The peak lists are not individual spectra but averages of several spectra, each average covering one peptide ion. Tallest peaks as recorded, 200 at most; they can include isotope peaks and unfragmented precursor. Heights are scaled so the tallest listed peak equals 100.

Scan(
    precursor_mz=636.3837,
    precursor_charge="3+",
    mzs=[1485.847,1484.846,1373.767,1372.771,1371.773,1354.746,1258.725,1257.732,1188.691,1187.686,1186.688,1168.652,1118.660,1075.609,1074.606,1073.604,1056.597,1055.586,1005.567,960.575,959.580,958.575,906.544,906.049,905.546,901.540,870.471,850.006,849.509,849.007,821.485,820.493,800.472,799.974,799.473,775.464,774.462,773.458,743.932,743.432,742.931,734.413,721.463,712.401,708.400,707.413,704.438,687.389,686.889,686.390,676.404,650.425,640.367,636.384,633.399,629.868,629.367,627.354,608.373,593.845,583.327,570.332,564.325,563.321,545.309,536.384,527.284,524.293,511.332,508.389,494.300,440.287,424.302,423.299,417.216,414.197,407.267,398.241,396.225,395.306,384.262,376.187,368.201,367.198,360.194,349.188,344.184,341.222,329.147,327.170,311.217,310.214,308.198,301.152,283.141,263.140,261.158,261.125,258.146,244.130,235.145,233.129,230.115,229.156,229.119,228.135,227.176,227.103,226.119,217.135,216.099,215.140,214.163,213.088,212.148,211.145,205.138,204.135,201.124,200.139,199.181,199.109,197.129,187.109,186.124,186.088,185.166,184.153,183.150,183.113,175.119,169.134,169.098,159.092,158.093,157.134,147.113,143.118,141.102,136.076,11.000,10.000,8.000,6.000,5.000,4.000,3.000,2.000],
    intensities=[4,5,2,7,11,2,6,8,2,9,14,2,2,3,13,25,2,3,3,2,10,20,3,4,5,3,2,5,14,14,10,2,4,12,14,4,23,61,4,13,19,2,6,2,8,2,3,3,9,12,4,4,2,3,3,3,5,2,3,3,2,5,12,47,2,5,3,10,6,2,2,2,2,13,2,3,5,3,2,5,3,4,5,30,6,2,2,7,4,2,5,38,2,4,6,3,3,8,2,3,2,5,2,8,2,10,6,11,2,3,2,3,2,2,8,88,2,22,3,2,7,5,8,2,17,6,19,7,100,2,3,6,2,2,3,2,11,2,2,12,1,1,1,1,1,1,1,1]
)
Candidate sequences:
* PLVILNALDGKPLPVYGK (99%)
Mods: none; Molecular formula: C91H151N21O23; Matched intensity: 83%
Fragment ions: 136.076 -> immonium Y | 147.113 -> y1 | 158.093 -> int NA-CO | 169.134 -> int PV-CO | 183.150 -> a2 | 184.153 -> a2 M+1 | 186.088 -> int NA | 186.124 -> y2-H2O | 187.109 -> y2-NH3 | 197.129 -> int PV | 199.181 -> int IL-CO | 200.139 -> int LN-CO | 201.124 -> int LD-CO | 204.135 -> y2 | 205.138 -> y2 M+1 | 211.145 -> b2 | 212.148 -> b2 M+1 | 227.176 -> int IL | 228.135 -> int LN | 229.119 -> int LD | 235.145 -> int VY-CO | 263.140 -> int VY | 301.152 -> int DGK | 308.198 -> int PLP | 310.214 -> b3 | 311.217 -> b3 M+1 | 341.222 -> int ILN | 349.188 -> y3-H2O | 360.194 -> int PVY | 367.198 -> y3 | 368.201 -> y3 M+1 | 395.306 -> a4 | 407.267 -> int PLPV | 414.197 -> int NALD | 417.216 -> int PVYG | 423.299 -> b4 | 424.302 -> b4 M+1 | 440.287 -> int VILN | 508.389 -> a5 | 536.384 -> b5 | 563.321 -> y5 | 564.325 -> y5 M+1 | 570.332 -> int PLPVY | 593.845 -> y11²⁺ | 627.354 -> int PLPVYG | 629.367 -> y12²⁺ | 629.868 -> y12²⁺ M+1 | 633.399 -> b6-NH3 | 636.384 -> prec³⁺ | 650.425 -> b6 | 676.404 -> y6 | 686.390 -> y13²⁺ | 686.889 -> y13²⁺ M+1 | 687.389 -> y13²⁺ M+2 | 704.438 -> b7-NH3 | 721.463 -> b7 | 734.413 -> y14-NH3²⁺ | 742.931 -> y14²⁺ | 743.432 -> y14²⁺ M+1 | 743.932 -> y14²⁺ M+2 | 773.458 -> y7 | 774.462 -> y7 M+1 | 775.464 -> y7 M+2 | 799.473 -> y15²⁺ | 799.974 -> y15²⁺ M+1 | 800.472 -> y15²⁺ M+2 | 849.007 -> y16²⁺ | 849.509 -> y16²⁺ M+1 | 850.006 -> y16²⁺ M+2 | 905.546 -> y17²⁺ | 906.049 -> y17²⁺ M+1 | 906.544 -> y17²⁺ M+2 | 958.575 -> y9 | 959.580 -> y9 M+1 | 960.575 -> y9 M+2 | 1055.586 -> y10-H2O | 1056.597 -> y10-H2O M+1 | 1073.604 -> y10 | 1074.606 -> y10 M+1 | 1075.609 -> y10 M+2 | 1186.688 -> y11 | 1187.686 -> y11 M+1 | 1188.691 -> y11 M+2 | 1257.732 -> y12 | 1258.725 -> y12 M+1 | 1354.746 -> y13-NH3 | 1371.773 -> y13 | 1372.771 -> y13 M+1 | 1373.767 -> y13 M+2 | 1484.846 -> y14 | 1485.847 -> y14 M+1

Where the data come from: The biological source of the sample is Escherichia coli. Fragmentation by HCD.